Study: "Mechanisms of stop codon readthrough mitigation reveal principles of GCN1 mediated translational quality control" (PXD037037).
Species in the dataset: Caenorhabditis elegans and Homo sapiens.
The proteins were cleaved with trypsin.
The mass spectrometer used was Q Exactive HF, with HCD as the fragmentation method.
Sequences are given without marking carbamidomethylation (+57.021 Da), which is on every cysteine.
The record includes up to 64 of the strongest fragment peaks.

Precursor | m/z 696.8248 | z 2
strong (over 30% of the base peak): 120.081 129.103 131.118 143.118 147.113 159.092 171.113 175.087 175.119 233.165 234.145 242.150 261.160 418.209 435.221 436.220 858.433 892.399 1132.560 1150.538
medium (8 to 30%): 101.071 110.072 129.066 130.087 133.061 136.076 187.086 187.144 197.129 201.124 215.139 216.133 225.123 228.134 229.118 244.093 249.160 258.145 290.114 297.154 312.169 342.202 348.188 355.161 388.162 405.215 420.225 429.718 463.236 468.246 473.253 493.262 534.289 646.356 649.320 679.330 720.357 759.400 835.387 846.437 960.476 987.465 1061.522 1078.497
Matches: {"GLSGWGDADVSNSK": 0.99}
Modified residues: none
Calculated monoisotopic mass: 1391.6317 Da
Error: +2.4 ppm
Cleavages seen: 11 of 13
Neutral mass: 1391.635 Da
Fragment assignments: 147.113 [y1]; 234.145 [y2]; 348.188 [y3]; 435.221 [y4]; 534.289 [y5]; 649.320 [y6]; 720.357 [y7]; 835.387 [y8]; 892.399 [y9]; 171.113 [b2]; 258.145 [b3]; 129.103 [y1-H2O]; 130.087 [y1-NH3]; 216.133 [y2-H2O]; 297.154 [b4-H2O]; 143.118 [a2]; 244.093 [internal-GDA]; 388.162 [internal-SGWG]; 159.092 [imm. W]